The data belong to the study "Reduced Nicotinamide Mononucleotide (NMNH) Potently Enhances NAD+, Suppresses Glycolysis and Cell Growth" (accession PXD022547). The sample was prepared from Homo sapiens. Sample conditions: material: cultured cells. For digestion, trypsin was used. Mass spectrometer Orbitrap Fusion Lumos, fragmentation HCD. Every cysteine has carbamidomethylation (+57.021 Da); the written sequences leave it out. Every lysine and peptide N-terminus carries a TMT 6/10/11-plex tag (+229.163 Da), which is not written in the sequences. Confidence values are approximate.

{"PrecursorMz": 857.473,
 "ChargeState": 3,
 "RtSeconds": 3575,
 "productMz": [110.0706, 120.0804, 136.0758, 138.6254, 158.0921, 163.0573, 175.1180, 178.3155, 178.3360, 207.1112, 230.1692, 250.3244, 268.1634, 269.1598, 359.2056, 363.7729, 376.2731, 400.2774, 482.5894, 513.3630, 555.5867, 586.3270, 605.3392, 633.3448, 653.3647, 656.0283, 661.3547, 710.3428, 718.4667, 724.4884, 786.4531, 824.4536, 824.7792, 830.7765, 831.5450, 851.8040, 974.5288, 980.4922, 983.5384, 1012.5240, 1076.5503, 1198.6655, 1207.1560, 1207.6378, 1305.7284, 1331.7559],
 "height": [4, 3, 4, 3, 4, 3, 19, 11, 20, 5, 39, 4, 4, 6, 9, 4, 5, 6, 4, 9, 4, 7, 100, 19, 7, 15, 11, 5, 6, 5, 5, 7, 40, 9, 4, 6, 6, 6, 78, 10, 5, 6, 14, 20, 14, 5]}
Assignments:
y1 175.1180
y5 605.3392
y9^2 633.3448
b2 718.4667
b3 831.5450
b7 1305.7284
b7^2 653.3647
b11^2 983.5384
y1-NH3 158.0921
b11-H2O^2 974.5288
precursor-NH3^3 851.8040
int PVA 268.1634
int DGKM 661.3547
immonium Y 136.0758
cleaved tag 230.1692
Candidate sequences:
1. MKLVMEDGKMDPVAYR, 90%
Calculated monoisotopic mass: 2569.4039 Da
Explained intensity: 55%
Cleavages seen: 5 of 15
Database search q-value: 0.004
Protein: Glutamine--tRNA ligase (QARS1, P47897)
Neutral mass: 2569.397 Da
Residues whose order the peaks leave open: M1-K2, V4-D7, G8-D11, P12-Y15